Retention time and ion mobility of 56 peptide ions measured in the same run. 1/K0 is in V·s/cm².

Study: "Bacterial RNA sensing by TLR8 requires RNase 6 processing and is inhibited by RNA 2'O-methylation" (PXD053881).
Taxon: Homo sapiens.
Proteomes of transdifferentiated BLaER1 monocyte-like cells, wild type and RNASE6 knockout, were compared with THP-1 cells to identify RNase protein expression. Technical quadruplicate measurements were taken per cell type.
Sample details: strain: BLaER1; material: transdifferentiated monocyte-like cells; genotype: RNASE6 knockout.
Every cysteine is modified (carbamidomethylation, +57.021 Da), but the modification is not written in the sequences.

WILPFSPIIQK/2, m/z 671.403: 87.9 min, 1/K0 0.966
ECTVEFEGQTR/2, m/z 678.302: 23.8 min, 1/K0 0.935
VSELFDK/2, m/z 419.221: 24.6 min, 1/K0 0.753
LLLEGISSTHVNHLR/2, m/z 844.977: 46.2 min, 1/K0 1.169
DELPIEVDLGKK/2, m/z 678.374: 59.4 min, 1/K0 0.986
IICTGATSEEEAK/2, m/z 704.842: 14.0 min, 1/K0 0.985
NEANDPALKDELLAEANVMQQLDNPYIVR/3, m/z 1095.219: 87.5 min, 1/K0 1.053
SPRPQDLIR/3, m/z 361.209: 23.6 min, 1/K0 0.738
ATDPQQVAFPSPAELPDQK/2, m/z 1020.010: 64.8 min, 1/K0 1.153
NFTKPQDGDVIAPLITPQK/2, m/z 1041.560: 63.2 min, 1/K0 1.208
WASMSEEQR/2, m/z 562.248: 17.2 min, 1/K0 0.879
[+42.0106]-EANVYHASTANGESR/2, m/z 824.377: 20.0 min, 1/K0 1.048
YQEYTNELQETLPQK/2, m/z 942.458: 52.8 min, 1/K0 1.122
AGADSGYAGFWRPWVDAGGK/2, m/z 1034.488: 67.4 min, 1/K0 1.180
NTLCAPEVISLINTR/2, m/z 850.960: 79.6 min, 1/K0 1.082
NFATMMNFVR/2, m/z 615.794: 73.8 min, 1/K0 0.918
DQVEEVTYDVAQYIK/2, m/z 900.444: 83.9 min, 1/K0 1.197
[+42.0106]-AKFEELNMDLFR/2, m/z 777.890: 78.0 min, 1/K0 1.043
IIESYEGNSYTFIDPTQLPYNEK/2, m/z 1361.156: 79.6 min, 1/K0 1.324
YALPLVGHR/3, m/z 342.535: 40.5 min, 1/K0 0.718
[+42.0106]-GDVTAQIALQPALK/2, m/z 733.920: 64.7 min, 1/K0 1.051
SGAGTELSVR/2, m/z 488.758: 14.8 min, 1/K0 0.830
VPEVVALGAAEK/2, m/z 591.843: 45.9 min, 1/K0 0.911
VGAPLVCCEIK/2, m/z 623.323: 42.5 min, 1/K0 0.924
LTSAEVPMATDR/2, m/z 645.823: 32.6 min, 1/K0 0.932
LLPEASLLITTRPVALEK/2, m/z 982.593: 77.4 min, 1/K0 1.302
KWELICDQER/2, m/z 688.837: 36.6 min, 1/K0 0.965
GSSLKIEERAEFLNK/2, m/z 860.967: 50.9 min, 1/K0 1.159
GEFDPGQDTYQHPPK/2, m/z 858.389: 26.8 min, 1/K0 1.050
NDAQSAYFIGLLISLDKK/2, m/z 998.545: 89.3 min, 1/K0 1.284
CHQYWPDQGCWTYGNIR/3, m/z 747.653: 63.6 min, 1/K0 0.879
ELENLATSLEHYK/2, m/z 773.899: 59.9 min, 1/K0 1.073
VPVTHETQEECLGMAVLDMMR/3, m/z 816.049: 84.4 min, 1/K0 0.945
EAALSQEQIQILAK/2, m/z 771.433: 59.6 min, 1/K0 1.099
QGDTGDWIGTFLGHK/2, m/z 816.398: 76.4 min, 1/K0 1.048
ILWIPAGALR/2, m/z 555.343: 77.5 min, 1/K0 0.863
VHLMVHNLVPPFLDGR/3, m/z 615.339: 74.7 min, 1/K0 0.836
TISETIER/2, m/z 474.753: 16.2 min, 1/K0 0.813
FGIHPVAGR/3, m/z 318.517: 19.7 min, 1/K0 0.728
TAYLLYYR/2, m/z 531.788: 53.3 min, 1/K0 0.884
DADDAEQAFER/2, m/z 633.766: 28.8 min, 1/K0 0.894
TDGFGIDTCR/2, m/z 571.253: 32.0 min, 1/K0 0.877
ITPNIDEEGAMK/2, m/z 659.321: 34.0 min, 1/K0 0.934
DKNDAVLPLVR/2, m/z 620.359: 43.6 min, 1/K0 0.944
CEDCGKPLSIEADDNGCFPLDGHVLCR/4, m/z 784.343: 68.3 min, 1/K0 0.963
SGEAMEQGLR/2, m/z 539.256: 14.6 min, 1/K0 0.839
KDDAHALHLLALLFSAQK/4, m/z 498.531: 95.2 min, 1/K0 0.803
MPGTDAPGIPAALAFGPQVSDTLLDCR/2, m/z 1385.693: 89.3 min, 1/K0 1.404
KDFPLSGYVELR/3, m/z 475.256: 64.4 min, 1/K0 0.782
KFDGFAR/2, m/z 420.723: 13.4 min, 1/K0 0.774
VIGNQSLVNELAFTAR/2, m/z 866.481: 74.8 min, 1/K0 1.094
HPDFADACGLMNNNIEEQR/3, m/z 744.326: 57.9 min, 1/K0 0.891
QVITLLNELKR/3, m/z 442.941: 62.6 min, 1/K0 0.759
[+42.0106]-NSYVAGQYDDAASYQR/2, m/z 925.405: 45.3 min, 1/K0 1.083
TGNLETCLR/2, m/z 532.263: 22.2 min, 1/K0 0.856
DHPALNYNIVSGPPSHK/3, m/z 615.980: 38.9 min, 1/K0 0.868